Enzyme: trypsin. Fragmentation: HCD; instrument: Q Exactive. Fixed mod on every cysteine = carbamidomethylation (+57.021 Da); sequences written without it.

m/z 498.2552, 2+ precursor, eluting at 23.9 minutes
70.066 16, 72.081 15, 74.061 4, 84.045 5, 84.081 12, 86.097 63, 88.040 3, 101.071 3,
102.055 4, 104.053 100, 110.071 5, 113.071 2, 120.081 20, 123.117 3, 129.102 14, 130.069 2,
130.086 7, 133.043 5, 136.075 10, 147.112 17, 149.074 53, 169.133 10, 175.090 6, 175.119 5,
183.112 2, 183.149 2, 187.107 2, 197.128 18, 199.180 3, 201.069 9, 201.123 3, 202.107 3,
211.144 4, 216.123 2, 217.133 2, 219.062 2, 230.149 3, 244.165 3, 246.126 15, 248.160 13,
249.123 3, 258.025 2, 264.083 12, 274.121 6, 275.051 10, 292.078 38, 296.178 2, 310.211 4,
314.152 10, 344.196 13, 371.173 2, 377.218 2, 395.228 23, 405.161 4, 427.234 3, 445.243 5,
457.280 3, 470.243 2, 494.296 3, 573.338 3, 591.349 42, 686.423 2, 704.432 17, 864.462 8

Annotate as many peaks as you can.
mz,ion
70.066,Imm-P
72.081,Imm-V
74.061,Imm-T
84.081,Imm-K-NH3
86.097,Imm-L/I
104.053,Imm-M
120.081,Imm-F
129.102,y1-H2O
130.086,y1-NH3
133.043,Imm-C(cam)
147.112,y1
169.133,int(PV-CO)
183.149,int(LP-CO)
197.128,int(PV)
211.144,int(LP)
230.149,y2-H2O
246.126,int(CL-CO)
248.160,y2
249.123,int(FT)
264.083,a2
274.121,int(CL)
292.078,b2
296.178,y5(2+)
310.211,int(LPV)
344.196,int(PVF)
371.173,int(CLP)
377.218,y3-H2O
395.228,y3
405.161,b3
445.243,int(PVFT)
457.280,int(LPVF)
470.243,int(CLPV)
494.296,y4
573.338,y5-H2O
591.349,y5
686.423,y6-H2O
704.432,y6
864.462,y7

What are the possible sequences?
1. MCLPVFTK 0.99

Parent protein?
Argininosuccinate lyase (argH, A3DBU0, Acetivibrio thermocellus), residues 336 to 343.

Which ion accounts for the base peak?
You are looking at Imm-M at m/z 104.053, which corresponds to the immonium ion of methionine.

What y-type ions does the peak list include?
y1, y2, y3, y4, y5, y6 and y7.

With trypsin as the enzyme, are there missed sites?
No site was missed.